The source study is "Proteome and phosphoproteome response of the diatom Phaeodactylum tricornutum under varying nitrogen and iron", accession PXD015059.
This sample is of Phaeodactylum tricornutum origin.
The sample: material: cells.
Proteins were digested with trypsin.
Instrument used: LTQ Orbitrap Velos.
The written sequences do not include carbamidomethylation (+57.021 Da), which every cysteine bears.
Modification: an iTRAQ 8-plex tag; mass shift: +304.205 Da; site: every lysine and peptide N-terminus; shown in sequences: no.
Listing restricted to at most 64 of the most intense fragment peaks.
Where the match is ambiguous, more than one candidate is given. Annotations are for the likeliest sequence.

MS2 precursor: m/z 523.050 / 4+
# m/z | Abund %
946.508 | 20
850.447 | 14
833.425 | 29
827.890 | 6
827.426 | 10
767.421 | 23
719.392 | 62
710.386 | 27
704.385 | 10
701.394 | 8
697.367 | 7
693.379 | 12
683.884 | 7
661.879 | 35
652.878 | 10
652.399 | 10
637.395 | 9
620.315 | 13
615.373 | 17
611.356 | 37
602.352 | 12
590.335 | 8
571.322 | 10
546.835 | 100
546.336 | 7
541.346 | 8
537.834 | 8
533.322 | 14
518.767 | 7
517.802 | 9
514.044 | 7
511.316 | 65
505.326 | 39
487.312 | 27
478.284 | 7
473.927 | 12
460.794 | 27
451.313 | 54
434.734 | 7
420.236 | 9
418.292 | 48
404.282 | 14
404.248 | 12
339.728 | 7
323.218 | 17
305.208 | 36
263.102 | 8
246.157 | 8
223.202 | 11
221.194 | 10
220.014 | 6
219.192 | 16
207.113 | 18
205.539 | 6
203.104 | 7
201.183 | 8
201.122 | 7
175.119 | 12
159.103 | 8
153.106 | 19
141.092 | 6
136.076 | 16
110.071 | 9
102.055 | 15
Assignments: y(7)(2+) at 546.835 | y(6)(2+) at 511.316 | y(10)(2+) at 719.392 | b(1) at 418.292 | b(2) at 505.326 | y(8)(2+) at 611.356 | y(9)(2+) at 661.879 | y(5)(2+) at 460.794 | y(10)-18(2+) at 710.386 | b(2)-18 at 487.312 | b(4) at 767.421 | immonium E at 102.055 | b(5)-18 at 850.447 | y(8)-18(2+) at 602.352 | y(1) at 175.119 | y(4)(2+) at 404.248 | b(3) at 652.399 | y(9)-18(2+) at 652.878 | y(7)-18(2+) at 537.834 | FD internal at 263.102 | y(2) at 246.157 | y(3)(2+) at 339.728
Potential peptides:
1. LSFDTEATIEKAR 0.99
Calculated monoisotopic mass: 2088.1676 Da | Share of listed intensity explained: 54% | Bonds covered: 12 of 12 | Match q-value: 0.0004 | Source protein: Transaldolase (PTTT1_LOCUS7228, A0A8J9X1Q8) | Residues: 27-39 | Taxon: Phaeodactylum tricornutum | Observed mass: 2088.171 Da | Order not fixed by the main ion series: none